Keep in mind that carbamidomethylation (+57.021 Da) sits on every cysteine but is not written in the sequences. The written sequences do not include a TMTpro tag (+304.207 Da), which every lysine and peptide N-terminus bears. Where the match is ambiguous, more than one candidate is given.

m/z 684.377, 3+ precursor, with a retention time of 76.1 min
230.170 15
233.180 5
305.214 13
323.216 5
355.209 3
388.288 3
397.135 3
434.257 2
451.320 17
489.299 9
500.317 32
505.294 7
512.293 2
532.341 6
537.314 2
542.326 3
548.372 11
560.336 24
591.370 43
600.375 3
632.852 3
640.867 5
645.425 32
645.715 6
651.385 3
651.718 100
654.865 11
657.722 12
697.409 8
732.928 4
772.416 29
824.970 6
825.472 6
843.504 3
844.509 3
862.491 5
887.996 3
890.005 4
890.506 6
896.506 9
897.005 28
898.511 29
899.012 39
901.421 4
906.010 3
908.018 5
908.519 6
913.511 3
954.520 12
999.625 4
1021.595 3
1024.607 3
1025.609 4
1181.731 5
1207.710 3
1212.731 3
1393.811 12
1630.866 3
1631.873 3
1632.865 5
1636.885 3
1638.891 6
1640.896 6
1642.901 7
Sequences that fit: {"PSAPDLS(ph)PTRPPK": 0.99}
Modified residues: phosphorylation on S7
Theoretical neutral mass: 2050.1109 Da
Bond coverage: 7 of 12
Assigned peaks:
230.170 15 n/a
233.180 5 n/a
305.214 13 cleaved tag
323.216 5 y3 2+
355.209 3 int PTR
388.288 3 n/a
397.135 3 n/a
434.257 2 n/a
451.320 17 y1
489.299 9 b2
500.317 32 y6 2+
505.294 7 n/a
512.293 2 n/a
532.341 6 a3
537.314 2 n/a
542.326 3 b3-H2O
548.372 11 y2
560.336 24 b3
591.370 43 y8-H3PO4 2+
600.375 3 n/a
632.852 3 n/a
640.867 5 n/a
645.425 32 y3
645.715 6 n/a
651.385 3 n/a
651.718 100 precursor-H3PO4 3+
654.865 11 b10-H3PO4 2+
657.722 12 n/a
697.409 8 y10-H3PO4 2+
732.928 4 y11-H3PO4 2+
772.416 29 b5
824.970 6 n/a
825.472 6 n/a
843.504 3 n/a
844.509 3 n/a
862.491 5 n/a
887.996 3 n/a
890.005 4 n/a
890.506 6 n/a
896.506 9 n/a
897.005 28 n/a
898.511 29 n/a
899.012 39 n/a
901.421 4 n/a
906.010 3 n/a
908.018 5 n/a
908.519 6 n/a
913.511 3 n/a
954.520 12 b7-H3PO4
999.625 4 y6
1021.595 3 n/a
1024.607 3 n/a
1025.609 4 n/a
1181.731 5 y8-H3PO4
1207.710 3 n/a
1212.731 3 n/a
1393.811 12 y10-H3PO4
1630.866 3 n/a
1631.873 3 n/a
1632.865 5 n/a
1636.885 3 n/a
1638.891 6 n/a
1640.896 6 n/a
1642.901 7 n/a

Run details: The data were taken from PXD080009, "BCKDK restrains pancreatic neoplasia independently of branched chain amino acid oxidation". Taxon: Mus musculus. Recorded for this sample: material: pancreas tissue; extract: phosphopeptide enrichment (Fe-NTA). Peptides were produced with trypsin as the protease. Mass spectrometer Orbitrap Fusion Lumos, fragmentation HCD.